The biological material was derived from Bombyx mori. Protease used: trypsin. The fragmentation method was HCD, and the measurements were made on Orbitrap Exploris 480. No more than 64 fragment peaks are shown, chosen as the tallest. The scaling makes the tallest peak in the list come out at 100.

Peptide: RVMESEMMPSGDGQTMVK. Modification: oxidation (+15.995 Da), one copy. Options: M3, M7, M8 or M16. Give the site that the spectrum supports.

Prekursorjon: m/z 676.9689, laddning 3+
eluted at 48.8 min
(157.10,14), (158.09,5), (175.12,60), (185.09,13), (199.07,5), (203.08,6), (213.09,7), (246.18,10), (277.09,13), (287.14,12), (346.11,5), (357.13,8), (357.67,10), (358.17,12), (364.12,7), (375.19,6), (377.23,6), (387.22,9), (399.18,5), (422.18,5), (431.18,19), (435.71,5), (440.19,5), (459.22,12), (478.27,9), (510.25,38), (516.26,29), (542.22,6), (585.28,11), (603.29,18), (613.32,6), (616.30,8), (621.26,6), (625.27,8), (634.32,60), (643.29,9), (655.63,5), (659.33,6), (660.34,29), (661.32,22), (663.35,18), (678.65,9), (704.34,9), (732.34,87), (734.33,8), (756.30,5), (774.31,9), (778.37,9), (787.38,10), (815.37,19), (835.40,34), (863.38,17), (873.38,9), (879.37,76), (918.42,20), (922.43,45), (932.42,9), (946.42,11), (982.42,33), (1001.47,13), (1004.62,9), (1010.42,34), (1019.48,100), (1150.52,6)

Position of the modification: M7. Written out: RVMESEM[+15.9949]MPSGDGQTMVK. With the modification on M7 there is a fit to b7++ at 440.19, b7 at 879.37 and y11 at 1150.52; with it on M8 there is not. M7 fits b4 at 516.26, b5 at 603.29 and b6 at 732.34; the alternative, M3, fails to. b7 at 879.37, y9 at 922.43 and y10 at 1019.48 can be explained by M7 but not by M16.

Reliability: very strong, 98%
Ions assigned: 157.10 (internal-PS-CO), 185.09 (internal-PS), 246.18 (y2), 277.09 (internal-EM[+15.9949]), 287.14 (internal-GQT), 346.11 (internal-SEM[+15.9949]-H2O), 357.67 (b6-H2O++), 364.12 (internal-SEM[+15.9949]), 377.23 (y3), 387.22 (b3), 431.18 (b7-H2O++), 440.19 (b7++), 478.27 (y4), 510.25 (y10++), 516.26 (b4), 585.28 (b5-H2O), 603.29 (b5), 655.63 (prec-CH4SO+++), 663.35 (y6), 704.34 (a6), 732.34 (b6), 778.37 (y7), 815.37 (b7-CH4SO), 835.40 (y8), 879.37 (b7), 922.43 (y9), 946.42 (b8-CH4SO), 982.42 (a8), 1001.47 (y10-H2O), 1010.42 (b8), 1019.48 (y10), 1150.52 (y11)